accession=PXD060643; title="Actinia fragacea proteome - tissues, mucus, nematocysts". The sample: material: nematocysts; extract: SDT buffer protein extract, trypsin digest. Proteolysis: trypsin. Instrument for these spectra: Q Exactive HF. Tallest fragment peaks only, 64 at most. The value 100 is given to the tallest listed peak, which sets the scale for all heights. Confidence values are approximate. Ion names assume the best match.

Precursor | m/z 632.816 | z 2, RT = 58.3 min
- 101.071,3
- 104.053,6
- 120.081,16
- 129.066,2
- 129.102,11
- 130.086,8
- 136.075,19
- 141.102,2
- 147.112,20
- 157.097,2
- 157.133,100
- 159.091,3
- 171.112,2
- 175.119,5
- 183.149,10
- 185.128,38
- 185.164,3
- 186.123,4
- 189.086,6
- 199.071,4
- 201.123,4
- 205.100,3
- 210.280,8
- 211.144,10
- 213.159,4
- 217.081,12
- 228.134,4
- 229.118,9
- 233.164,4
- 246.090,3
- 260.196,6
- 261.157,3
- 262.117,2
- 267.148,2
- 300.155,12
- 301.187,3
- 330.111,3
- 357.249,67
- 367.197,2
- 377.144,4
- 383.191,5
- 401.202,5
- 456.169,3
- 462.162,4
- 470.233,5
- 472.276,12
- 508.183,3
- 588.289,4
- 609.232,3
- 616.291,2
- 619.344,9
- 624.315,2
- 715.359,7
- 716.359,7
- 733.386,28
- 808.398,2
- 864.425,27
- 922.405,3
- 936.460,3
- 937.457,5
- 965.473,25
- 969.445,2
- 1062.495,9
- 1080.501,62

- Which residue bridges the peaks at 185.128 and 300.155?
  The peaks are 115.027 apart, matching aspartate (D) with residue mass 115.027.

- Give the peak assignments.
  104.053 imm M, 120.081 imm F, 129.102 y1-H2O, 130.086 y1-NH3, 147.112 y1, 157.133 a2, 183.149 int PI-CO, 185.128 b2, 189.086 int DT-CO, 199.071 int DT-H2O, 201.123 int LD-CO, 211.144 int PI, 217.081 int DT, 229.118 int LD, 246.090 int MN, 260.196 y2, 262.117 int NF, 300.155 b3, 357.249 y3, 367.197 y6^2+, 377.144 int NFD, 383.191 b4-H2O, 401.202 b4, 462.162 int DTMN, 472.276 y4, 508.183 int MNFD, 588.289 y10-H2O^2+, 619.344 y5, 716.359 y6-NH3, 733.386 y6, 864.425 y7, 965.473 y8, 1062.495 y9-H2O, 1080.501 y9

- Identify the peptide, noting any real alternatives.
  ALDTMNFDPIK
Reliability: 99%

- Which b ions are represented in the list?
  b2, b3 and b4.

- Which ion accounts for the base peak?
  The peak at m/z 157.133 belongs to a2, i.e. the first 2 residues (AL), charge 1+, minus CO.